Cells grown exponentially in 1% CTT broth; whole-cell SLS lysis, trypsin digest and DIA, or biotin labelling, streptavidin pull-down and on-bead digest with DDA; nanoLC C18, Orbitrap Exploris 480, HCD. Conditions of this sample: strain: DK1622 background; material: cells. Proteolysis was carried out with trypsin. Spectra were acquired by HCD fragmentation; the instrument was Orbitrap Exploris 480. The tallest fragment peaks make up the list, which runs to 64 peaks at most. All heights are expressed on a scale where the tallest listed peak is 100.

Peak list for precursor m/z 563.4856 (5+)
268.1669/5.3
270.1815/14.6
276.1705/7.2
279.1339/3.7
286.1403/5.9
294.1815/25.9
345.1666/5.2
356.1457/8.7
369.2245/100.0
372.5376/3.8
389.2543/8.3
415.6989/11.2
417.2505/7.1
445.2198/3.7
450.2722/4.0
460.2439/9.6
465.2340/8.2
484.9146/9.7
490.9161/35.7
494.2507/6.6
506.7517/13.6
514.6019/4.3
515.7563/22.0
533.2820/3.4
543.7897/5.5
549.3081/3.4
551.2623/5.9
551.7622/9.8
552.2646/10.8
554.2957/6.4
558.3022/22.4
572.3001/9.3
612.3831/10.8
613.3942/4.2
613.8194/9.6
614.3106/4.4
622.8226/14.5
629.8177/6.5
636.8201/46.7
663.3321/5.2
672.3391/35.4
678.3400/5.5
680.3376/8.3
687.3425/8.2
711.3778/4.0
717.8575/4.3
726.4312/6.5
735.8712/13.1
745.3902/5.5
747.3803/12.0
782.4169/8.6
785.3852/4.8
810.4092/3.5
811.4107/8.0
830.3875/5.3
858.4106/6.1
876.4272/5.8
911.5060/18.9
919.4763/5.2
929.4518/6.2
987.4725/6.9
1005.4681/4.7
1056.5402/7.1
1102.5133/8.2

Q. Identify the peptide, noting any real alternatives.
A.
1. DAVAAHGAHVTLEAPEEPVHAQVDPPR | 99%

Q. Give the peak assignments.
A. {"b3": 286.1403, "internal-PEE": 356.1457, "y3": 369.2245, "y10(3+)": 372.5376, "b9(2+)": 415.6989, "y8(2+)": 460.2439, "b10(2+)": 465.2340, "y13(3+)": 490.9161, "b11-H2O(2+)": 506.7517, "b11(2+)": 515.7563, "internal-PVHAQ": 533.2820, "internal-PEEPV": 552.2646, "y10(2+)": 558.3022, "b12(2+)": 572.3001, "y11-H2O(2+)": 613.8194, "y11-NH3(2+)": 614.3106, "y11(2+)": 622.8226, "b13(2+)": 636.8201, "b14-H2O(2+)": 663.3321, "b14(2+)": 672.3391, "y12-H2O(2+)": 678.3400, "y12(2+)": 687.3425, "y6": 711.3778, "y13(2+)": 735.8712, "y7": 782.4169, "b16(2+)": 785.3852, "b9": 830.3875, "y8": 919.4763, "b10": 929.4518}